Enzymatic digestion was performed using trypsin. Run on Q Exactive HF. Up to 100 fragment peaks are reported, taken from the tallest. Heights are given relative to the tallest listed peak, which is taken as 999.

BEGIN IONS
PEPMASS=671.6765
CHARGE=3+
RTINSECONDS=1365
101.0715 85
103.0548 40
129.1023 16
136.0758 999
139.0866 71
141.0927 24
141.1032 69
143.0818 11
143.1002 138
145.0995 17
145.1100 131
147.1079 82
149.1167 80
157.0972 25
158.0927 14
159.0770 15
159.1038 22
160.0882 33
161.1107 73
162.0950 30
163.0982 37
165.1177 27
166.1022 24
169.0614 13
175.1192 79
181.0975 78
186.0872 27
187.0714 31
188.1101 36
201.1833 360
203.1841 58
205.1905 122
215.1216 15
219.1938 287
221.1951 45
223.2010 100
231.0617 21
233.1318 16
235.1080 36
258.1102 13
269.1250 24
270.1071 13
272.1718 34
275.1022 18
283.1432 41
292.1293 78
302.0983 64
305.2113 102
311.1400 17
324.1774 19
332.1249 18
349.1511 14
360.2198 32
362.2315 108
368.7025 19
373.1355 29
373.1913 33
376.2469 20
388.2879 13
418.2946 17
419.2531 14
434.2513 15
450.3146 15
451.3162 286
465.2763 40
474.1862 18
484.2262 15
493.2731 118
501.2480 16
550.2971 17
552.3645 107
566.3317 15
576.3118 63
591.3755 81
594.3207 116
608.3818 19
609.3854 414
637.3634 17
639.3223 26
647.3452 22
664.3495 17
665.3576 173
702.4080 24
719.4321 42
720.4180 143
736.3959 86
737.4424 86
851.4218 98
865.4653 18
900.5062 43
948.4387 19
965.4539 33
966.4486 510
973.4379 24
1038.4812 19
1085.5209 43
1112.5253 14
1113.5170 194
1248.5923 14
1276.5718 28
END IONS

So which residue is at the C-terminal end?
That is lysine (K).

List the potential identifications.
(+304.21)-GMTAADDFYQGTK(+304.21)
Posterior probability: 99%

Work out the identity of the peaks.
451.3162 -> y1; 552.3645 -> y2; 609.3854 -> y3; 737.4424 -> y4; 900.5062 -> y5; 639.3223 -> y8^2; 362.2315 -> b1; 493.2731 -> b2; 594.3207 -> b3; 665.3576 -> b4; 736.3959 -> b5; 851.4218 -> b6; 966.4486 -> b7; 1113.5170 -> b8; 1276.5718 -> b9; 591.3755 -> y3-H2O; 719.4321 -> y4-H2O; 720.4180 -> y4-NH3; 360.2198 -> y4-H2O^2; 576.3118 -> b3-H2O; 647.3452 -> b4-H2O; 948.4387 -> b7-H2O; 465.2763 -> a2; 566.3317 -> a3; 637.3634 -> a4; 1085.5209 -> a8; 1248.5923 -> a9; 143.0818 -> int. AA; 158.0927 -> int. QG-CO; 159.0770 -> int. GT; 186.0872 -> int. QG; 187.0714 -> int. AD; 231.0617 -> int. DD; 258.1102 -> int. AAD; 283.1432 -> int. FY-CO; 292.1293 -> int. YQ; 302.0983 -> int. ADD; 311.1400 -> int. FY; 349.1511 -> int. YQG; 373.1355 -> int. AADD; 101.0715 -> imm Q; 136.0758 -> imm Y; 305.2113 -> tag ion

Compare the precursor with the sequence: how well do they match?
We calculate m/z 671.6784, so the error is -2.9 ppm.

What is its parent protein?
Dihydropyrimidinase-related protein 2 (A0A3Q1GS24), residues 158 to 170; number of other genes with the same peptide: 1.

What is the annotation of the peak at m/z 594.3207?
The annotation at m/z 594.3207 is b3, which stands for the first 3 residues (GMT), charge 1+.